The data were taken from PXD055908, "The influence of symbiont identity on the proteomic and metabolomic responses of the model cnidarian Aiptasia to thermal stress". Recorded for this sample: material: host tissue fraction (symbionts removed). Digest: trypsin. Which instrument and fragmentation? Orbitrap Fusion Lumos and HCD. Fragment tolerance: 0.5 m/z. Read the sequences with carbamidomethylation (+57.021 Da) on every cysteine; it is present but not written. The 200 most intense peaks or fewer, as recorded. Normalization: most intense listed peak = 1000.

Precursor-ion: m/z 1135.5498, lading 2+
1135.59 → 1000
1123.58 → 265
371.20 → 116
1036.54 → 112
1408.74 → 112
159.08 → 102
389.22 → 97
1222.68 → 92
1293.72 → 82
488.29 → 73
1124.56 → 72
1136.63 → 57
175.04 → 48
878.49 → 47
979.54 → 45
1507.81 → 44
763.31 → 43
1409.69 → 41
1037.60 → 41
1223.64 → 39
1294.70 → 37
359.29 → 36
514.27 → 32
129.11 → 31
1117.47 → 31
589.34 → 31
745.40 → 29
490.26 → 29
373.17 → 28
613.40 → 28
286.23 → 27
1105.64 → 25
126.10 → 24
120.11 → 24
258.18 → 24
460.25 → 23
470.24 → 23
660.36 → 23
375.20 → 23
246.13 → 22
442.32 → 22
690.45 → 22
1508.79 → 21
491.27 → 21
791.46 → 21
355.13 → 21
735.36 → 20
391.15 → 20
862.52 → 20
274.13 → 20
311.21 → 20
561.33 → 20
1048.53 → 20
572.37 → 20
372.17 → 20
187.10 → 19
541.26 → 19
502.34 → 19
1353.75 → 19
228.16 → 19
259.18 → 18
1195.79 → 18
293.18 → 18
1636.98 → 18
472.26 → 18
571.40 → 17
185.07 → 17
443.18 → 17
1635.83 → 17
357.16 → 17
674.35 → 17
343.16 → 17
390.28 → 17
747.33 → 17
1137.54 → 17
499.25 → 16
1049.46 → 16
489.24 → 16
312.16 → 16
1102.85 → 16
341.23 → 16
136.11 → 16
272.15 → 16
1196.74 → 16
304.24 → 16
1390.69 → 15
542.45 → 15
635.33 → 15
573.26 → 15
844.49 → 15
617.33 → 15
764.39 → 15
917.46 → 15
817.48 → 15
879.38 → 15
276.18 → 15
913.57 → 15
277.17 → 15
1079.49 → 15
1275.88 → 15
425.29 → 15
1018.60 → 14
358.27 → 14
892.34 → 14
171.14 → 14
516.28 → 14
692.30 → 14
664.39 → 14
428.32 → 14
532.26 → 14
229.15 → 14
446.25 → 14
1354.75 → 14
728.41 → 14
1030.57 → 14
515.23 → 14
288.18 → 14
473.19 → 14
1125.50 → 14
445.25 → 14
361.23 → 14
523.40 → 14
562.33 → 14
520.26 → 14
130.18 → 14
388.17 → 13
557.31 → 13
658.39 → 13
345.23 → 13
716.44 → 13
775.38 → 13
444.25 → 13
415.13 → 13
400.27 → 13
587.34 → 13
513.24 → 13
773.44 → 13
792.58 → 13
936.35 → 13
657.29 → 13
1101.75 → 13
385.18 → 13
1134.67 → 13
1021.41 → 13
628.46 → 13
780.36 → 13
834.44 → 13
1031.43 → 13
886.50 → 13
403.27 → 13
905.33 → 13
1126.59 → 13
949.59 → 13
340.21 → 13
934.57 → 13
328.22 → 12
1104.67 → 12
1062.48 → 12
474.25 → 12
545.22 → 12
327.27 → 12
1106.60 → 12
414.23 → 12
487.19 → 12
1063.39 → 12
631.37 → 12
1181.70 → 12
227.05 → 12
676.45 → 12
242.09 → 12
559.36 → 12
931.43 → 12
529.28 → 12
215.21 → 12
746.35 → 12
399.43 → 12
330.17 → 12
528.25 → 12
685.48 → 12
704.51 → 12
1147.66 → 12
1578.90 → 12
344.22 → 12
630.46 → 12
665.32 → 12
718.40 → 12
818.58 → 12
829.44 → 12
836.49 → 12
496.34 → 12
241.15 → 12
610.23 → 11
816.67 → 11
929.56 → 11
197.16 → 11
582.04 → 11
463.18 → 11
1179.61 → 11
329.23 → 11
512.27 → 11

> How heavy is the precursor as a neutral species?
Taking the proton mass 1.00728 off the m/z and then multiplying by 2 gives 2269.085 Da.

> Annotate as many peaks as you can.
246.13 [y2 +AR], 359.29 [y3 +I], 589.34 [y5 +TE], 690.45 [y6 +T], 791.46 [y7 +T], 878.49 [y8 +S], 979.54 [y9 +T], 1036.54 [y10 +G], 1123.58 [y11 +S], 1222.68 [y12 +V], 1293.72 [y13 +A], 1408.74 [y14 +D], 1507.81 [y15 +V], 1578.90 [y16 +A], 1635.83 [y17 +G], 389.22 [b3 +DSW], 635.33 [b5 +VF], 692.30 [b6 +G], 763.31 [b7 +A], 862.52 [b8 +V], 1048.53 [b10 +DA], 1147.66 [b11 +V], 228.16 [y2-H2O], 341.23 [y3-H2O], 571.40 [y5-H2O], 572.37 [y5-NH3], 773.44 [y7-H2O], 1018.60 [y10-H2O], 1105.64 [y11-H2O], 1390.69 [y14-H2O], 185.07 [b2-H2O], 371.20 [b3-H2O], 470.24 [b4-H2O], 617.33 [b5-H2O], 674.35 [b6-H2O], 745.40 [b7-H2O], 844.49 [b8-H2O], 1030.57 [b10-H2O], 361.23 [a3], 460.25 [a4], 664.39 [a6], 735.36 [a7], 834.44 [a8], 120.11 [immonium F], 159.08 [immonium W], 372.17 [b3-H2O isotope], 390.28 [b3 isotope], 746.35 [b7-H2O isotope], 764.39 [b7 isotope], 792.58 [y7 isotope], 879.38 [y8 isotope], 1037.60 [y10 isotope], 1049.46 [b10 isotope], 1124.56 [y11 isotope], 1223.64 [y12 isotope], 1294.70 [y13 isotope], 1409.69 [y14 isotope], 1508.79 [y15 isotope], 1636.98 [y17 isotope]

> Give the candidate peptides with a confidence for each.
DSWVFGAVDAVSGTSTTTEIAR (98%)

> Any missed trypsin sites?
No.

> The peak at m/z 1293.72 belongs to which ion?
Assignment for m/z 1293.72: y13, i.e. the last 13 residues (AVSGTSTTTEIAR), charge 1+.

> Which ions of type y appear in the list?
y2, y3, y5, y6, y7, y8, y9, y10, y11, y12, y13, y14, y15, y16 and y17.